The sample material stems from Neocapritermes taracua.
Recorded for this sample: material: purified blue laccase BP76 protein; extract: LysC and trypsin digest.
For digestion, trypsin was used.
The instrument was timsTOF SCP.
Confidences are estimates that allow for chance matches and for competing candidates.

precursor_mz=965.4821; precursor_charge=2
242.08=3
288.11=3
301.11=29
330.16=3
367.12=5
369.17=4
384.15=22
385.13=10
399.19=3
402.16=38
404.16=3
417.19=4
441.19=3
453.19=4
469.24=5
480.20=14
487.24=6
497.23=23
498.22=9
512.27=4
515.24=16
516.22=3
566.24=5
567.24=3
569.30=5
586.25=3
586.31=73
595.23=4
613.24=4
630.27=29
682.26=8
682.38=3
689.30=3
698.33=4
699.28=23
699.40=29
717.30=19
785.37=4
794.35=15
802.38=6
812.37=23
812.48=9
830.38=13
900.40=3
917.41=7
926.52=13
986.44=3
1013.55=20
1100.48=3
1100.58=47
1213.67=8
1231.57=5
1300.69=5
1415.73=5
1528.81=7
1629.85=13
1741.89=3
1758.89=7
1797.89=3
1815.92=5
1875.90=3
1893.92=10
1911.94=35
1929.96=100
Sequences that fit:
1. NGETLDSISSNLLET[-18.0106]NLK | tentative
2. NGETLDSISSNLLE[-18.0106]TNLK | doubtful
Too few site-determining ions to place the modification firmly.
Protein match: Laccase BP76 (A0A0S3AND7)
Fragment ions (first sequence): 288.11 (internal-GET) | 301.11 (b3) | 330.16 (internal-TLD) | 384.15 (b4-H2O) | 385.13 (b4-NH3) | 402.16 (b4) | 417.19 (internal-TLDS) | 487.24 (a5) | 497.23 (b5-H2O) | 498.22 (b5-NH3) | 515.24 (b5) | 586.31 (y5) | 613.24 (b6-NH3) | 630.27 (b6) | 682.38 (y6-NH3) | 689.30 (a7) | 699.40 (y6) | 717.30 (b7) | 802.38 (a8) | 812.37 (b8-H2O) | 812.48 (y7) | 830.38 (b8) | 917.41 (b9) | 926.52 (y8) | 986.44 (b10-H2O) | 1013.55 (y9) | 1100.48 (b11-H2O) | 1100.58 (y10) | 1213.67 (y11) | 1231.57 (b12) | 1300.69 (y12) | 1415.73 (y13) | 1528.81 (y14) | 1629.85 (y15) | 1758.89 (y16) | 1815.92 (y17) | 1929.96 (prec)